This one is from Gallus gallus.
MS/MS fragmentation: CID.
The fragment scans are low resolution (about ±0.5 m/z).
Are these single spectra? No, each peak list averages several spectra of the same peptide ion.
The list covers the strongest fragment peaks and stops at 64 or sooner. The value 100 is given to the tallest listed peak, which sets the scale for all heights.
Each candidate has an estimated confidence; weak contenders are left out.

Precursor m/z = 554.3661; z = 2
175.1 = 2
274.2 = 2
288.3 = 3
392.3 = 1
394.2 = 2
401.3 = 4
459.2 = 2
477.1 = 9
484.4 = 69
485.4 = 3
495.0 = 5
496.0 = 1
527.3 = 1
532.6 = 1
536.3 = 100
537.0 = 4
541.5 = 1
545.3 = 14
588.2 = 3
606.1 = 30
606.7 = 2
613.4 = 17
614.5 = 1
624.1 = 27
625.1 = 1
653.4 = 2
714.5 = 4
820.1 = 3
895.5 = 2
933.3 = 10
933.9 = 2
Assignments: y1 +R (175.1), y2 +L (288.3), y4 +PV (484.4), b6 (624.1), b9 +PVL (933.3), precursor-H2O 2+ (545.3), y4 iso1 (485.4), b6 iso1 (625.1)
Match: VLNALLPVLR, probable
PTMs: none
Share of listed intensity explained: 39%
Bond coverage: 3 of 9